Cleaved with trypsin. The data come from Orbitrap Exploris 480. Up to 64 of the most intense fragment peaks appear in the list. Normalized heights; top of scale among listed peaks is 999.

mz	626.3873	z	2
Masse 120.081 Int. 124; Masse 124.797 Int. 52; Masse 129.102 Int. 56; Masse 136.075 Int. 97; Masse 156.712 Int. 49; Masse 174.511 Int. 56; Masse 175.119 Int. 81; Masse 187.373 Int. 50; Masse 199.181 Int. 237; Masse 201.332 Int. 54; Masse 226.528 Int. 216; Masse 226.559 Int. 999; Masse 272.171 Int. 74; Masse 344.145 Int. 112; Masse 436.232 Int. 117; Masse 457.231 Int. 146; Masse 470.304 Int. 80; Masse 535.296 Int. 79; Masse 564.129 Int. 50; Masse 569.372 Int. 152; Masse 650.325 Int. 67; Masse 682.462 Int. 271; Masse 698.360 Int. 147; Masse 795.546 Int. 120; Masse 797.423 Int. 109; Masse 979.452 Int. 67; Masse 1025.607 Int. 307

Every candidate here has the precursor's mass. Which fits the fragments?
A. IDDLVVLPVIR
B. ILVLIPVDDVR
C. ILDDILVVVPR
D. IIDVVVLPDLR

Candidate C.

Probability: 99%
Marked peaks: y1 at 175.119; y2 at 272.171; y4 at 470.304; y5 at 569.372; y6 at 682.462; y7 at 795.546; y9 at 1025.607; b4 at 457.231; a2 at 199.181; LDD internal at 344.145
Looks chimeric with: EGHAAALVDDVVYVFGGR, charge 3, m/z 625.65; its peaks: y4 at 436.232; y5 at 535.296; b7 at 650.325; y6 at 698.360; b10 at 979.452